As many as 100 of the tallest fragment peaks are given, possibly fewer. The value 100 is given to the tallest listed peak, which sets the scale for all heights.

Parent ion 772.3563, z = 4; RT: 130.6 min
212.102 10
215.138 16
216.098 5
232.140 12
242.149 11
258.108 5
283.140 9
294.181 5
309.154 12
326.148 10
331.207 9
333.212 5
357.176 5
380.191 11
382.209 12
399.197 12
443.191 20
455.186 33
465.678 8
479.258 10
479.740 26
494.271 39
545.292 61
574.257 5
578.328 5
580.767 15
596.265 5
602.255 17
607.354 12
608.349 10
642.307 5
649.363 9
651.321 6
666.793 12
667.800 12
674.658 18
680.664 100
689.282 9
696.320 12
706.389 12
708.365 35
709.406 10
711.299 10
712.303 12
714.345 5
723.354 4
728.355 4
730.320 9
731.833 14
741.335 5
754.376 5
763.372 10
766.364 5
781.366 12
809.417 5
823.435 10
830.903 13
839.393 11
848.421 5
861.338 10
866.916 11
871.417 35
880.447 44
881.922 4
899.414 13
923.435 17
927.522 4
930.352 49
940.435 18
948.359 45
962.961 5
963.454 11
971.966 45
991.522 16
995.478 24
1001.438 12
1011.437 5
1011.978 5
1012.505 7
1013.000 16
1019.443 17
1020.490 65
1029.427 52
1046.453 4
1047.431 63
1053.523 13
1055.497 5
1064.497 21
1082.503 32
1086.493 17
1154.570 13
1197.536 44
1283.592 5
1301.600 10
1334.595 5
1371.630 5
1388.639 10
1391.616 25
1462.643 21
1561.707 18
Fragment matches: 232.140 y2 +GR; 331.207 y3 +V; 494.271 y4 +Y; 607.354 y5 +I; 823.435 y7 +DT; 880.447 y8 +G; 995.478 y9 +D; 1082.503 y10 +S; 1197.536 y11 +D; 1334.595 y12 +H; 667.800 y12++; 1391.616 y13 +G; 696.320 y13++; 1462.643 y14 +A; 731.833 y14++; 1561.707 y15 +V; 781.366 y15++; 830.903 y16++ +V; 923.435 y18++ +NA; 971.966 y19++ +P; 1020.490 y20++ +P; 680.664 y20+++; 455.186 b3 +WMH; 602.255 b4 +F; 689.282 b5 +S; 861.338 b7 +N(deam)G; 948.359 b8 +S; 1047.431 b9 +V; 1046.453 b20++; 1064.497 y10-H2O; 962.961 y19-H2O++; 963.454 y19-NH3++; 1011.978 y20-NH3++; 930.352 b8-H2O; 465.678 b8-H2O++; 1029.427 b9-H2O; 839.393 b16-H2O++; 574.257 a4; 1019.443 a9; 212.102 internal-PN; 215.138 internal-TI; 283.140 internal-PNA; 294.181 internal-VPP; 309.154 internal-PPN; 380.191 internal-PPNA; 382.209 internal-PNAV; 479.258 internal-PPNAV; 578.328 internal-PPNAVV
Proposed sequence: WMHFSN(deam)GSVPPNAVVAGHDSDGDTIYVGR - fairly confident, 95%
Chemical formula: C135H196N38O44S | Mass error: -0.9 ppm | Share of listed intensity explained: 64% | Bond coverage: 22 of 28 | Protein: LP03183p (CG32633-RA, D9PTS0) | Location: 11-39 | Taxon: Drosophila melanogaster | Observed mass: 3085.396 Da | Order not shown by the fragments: W1-H3, N6-G7, N12-A13, D23-T24, G28-R29

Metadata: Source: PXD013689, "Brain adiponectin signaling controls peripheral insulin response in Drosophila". Sample from Drosophila melanogaster. Experimental condition: material: whole larvae lysate; extract: anti-Myc immunoprecipitation. The protein sample was treated with trypsin for digestion. For these measurements the instrument was Q Exactive.